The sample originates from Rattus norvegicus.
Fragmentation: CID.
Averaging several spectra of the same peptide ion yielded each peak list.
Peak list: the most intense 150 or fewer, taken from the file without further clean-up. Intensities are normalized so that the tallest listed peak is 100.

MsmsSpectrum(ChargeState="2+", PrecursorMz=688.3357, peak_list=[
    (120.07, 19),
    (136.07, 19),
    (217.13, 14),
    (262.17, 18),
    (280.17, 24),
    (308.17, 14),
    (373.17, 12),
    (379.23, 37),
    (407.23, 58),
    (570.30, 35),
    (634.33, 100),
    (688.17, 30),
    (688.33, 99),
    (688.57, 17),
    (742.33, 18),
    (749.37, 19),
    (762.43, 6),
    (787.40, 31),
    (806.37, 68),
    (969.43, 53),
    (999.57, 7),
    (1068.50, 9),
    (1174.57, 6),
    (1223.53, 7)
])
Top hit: Q(pyro)PVVYGDPFQSR 0.90
PTMs: cyclisation to pyroglutamate on Q1
Backbone bonds with an ion: 5 of 11
Source protein: Protein bassoon (Bsn, O88778)
Protein positions: 1740-1751
Order not fixed by the main ion series: Q1-V3, P8-R12
Peak assignments: 634.33: y5; 688.33: precursor(2+); 806.37: y7; 407.23: b4; 969.43: y8; 379.23: a4; 570.30: b5; 280.17: a3; 749.37: y6; 742.33: b7; 308.17: b3; 1068.50: y9